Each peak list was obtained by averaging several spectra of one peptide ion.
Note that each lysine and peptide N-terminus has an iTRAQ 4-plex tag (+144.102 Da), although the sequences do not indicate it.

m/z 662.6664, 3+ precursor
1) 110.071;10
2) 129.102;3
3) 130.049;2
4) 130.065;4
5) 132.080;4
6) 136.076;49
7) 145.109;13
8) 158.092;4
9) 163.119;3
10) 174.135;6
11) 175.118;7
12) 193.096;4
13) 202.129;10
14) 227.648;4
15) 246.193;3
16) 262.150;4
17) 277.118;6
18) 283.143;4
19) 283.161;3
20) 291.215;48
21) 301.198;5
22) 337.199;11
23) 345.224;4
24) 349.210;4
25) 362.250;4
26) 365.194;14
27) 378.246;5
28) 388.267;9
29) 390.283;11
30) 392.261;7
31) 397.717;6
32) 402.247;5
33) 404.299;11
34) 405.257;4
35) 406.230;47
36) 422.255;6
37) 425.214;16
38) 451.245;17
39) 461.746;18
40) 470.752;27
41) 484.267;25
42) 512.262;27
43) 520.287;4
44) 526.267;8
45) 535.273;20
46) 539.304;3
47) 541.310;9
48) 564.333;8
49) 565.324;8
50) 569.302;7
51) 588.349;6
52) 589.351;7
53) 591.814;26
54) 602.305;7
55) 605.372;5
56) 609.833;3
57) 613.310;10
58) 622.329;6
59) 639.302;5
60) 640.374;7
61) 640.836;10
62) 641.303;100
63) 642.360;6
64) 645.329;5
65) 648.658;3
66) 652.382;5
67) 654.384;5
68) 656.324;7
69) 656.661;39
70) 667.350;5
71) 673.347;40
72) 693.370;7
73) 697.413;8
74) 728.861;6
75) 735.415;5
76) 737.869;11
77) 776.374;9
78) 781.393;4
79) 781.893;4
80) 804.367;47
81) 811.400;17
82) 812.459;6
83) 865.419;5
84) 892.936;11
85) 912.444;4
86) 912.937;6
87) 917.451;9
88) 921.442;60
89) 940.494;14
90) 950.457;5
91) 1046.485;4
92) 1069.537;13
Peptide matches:
* GYFEYIEENKYSR (firm, 99%)
PTMs: only the fixed ones
Molecular formula: C86[13C]6H132N20[15N]2O27
Intensity explained: 63%
Backbone bonds with an ion: 12 of 12
Peaks accounted for:
175.118: y(1)
262.150: y(2)
425.214: y(3)
697.413: y(4)
349.210: y(4)^2
406.230: y(5)^2
940.494: y(6)
470.752: y(6)^2
1069.537: y(7)
535.273: y(7)^2
591.814: y(8)^2
673.347: y(9)^2
737.869: y(10)^2
811.400: y(11)^2
892.936: y(12)^2
202.129: b(1)
365.194: b(2)
512.262: b(3)
641.303: b(4)
804.367: b(5)
917.451: b(6)
1046.485: b(7)
781.393: b(10)^2
158.092: y(1)-NH3
397.717: y(5)-NH3^2
461.746: y(6)-H2O^2
526.267: y(7)-H2O^2
728.861: y(10)-H2O^2
174.135: a(1)
337.199: a(2)
484.267: a(3)
613.310: a(4)
776.374: a(5)
656.661: precursor-H2O^3
277.118: internal FE
645.329: internal EENK
136.076: imm. Y
145.109: tag ion
781.893: b(10)^2 M+1

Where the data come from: The specimen is from Plasmodium falciparum. How were the ions fragmented? By HCD.